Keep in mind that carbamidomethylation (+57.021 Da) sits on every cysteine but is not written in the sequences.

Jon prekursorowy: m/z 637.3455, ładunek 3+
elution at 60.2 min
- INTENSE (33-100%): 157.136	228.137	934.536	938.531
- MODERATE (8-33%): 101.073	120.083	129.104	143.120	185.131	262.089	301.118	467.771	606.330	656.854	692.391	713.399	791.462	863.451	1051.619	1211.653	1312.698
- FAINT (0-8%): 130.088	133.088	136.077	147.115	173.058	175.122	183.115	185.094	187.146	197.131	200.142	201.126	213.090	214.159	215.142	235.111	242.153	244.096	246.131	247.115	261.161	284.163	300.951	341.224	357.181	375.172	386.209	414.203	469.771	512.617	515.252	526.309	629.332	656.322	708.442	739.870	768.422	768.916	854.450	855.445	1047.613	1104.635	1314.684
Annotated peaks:
| m/z | ion |
|---|---|
| 175.122 | y(1) |
| 692.391 | y(6) |
| 791.462 | y(7) |
| 938.531 | y(8) |
| 469.771 | y(8)^2 |
| 1051.619 | y(9) |
| 526.309 | y(9)^2 |
| 1211.653 | y(10) |
| 606.330 | y(10)^2 |
| 1312.698 | y(11) |
| 656.854 | y(11)^2 |
| 713.399 | y(12)^2 |
| 863.451 | y(15)^2 |
| 185.131 | b(2) |
| 242.153 | b(3) |
| 357.181 | b(4) |
| 768.422 | y(13)-H2O^2 |
| 768.916 | y(13)-NH3^2 |
| 854.450 | y(15)-H2O^2 |
| 157.136 | a(2) |
| 214.159 | a(3) |
| 173.058 | int. GD |
| 187.146 | int. LT-CO |
| 197.131 | int. LT-H2O |
| 215.142 | int. LT |
| 244.096 | int. DQ |
| 261.161 | int. IF |
| 262.089 | int. TC |
| 301.118 | int. GDQ |
| 375.172 | int. LTC |
| 414.203 | int. IGDQ |
| 101.073 | immonium Q |
| 120.083 | immonium F |
Likeliest peptide: AIGDQLTCIFVD[Dehydrated]HGLLR
Conf.: 85%
PTMs: dehydration on D12 | Chemical formula: C85H136N24O24S | Backbone bonds with an ion: 11 of 16 | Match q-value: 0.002 | Residues whose order the peaks leave open: A1-I2, D12-L16

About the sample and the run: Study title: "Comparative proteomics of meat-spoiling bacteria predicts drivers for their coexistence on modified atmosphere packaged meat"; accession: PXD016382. Recorded for this sample: material: bacterial cells; medium: meat simulation medium; time: exponential growth phase. The proteins had been digested by trypsin. Mass spectrometer: Q Exactive HF-X. Fragmentation method: HCD.